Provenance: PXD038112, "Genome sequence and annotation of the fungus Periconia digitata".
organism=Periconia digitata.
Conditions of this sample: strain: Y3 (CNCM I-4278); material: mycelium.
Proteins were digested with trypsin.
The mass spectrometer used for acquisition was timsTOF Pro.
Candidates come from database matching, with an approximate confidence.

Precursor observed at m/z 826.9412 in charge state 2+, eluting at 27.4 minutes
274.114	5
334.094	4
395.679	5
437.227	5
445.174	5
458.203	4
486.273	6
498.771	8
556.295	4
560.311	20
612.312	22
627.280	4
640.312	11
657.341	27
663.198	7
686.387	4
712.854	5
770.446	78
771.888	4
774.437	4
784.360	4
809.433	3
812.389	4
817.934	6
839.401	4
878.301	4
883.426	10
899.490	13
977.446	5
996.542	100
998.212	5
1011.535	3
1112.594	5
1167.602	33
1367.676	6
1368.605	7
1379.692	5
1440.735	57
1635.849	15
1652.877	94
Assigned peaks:
560.311	y5
770.446	y7
899.490	y8
996.542	y9
498.771	y9²⁺
1167.602	y11
1440.735	y13
486.273	b4
657.341	b6
883.426	b8
1379.692	b13
640.312	b6-NH3
817.934	parent-H2O²⁺
1652.877	parent
Possible peptides: {"IVLC(cam)GNPEPIATNVR": "near certain"}
Monoisotopic mass: 1651.8716 Da; Precursor mass error: -2.3 ppm; Matched intensity: 76%; Bonds covered: 7 of 14; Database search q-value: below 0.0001; Source protein: Eukaryotic translation initiation factor 5B (PDIGIT_LOCUS7114, A0A9W4UDN3); Protein's organism: Periconia digitata; Order taken from the database: I1-V2, L3-C4, G5-N6, P9-I10, A11-N13, V14-R15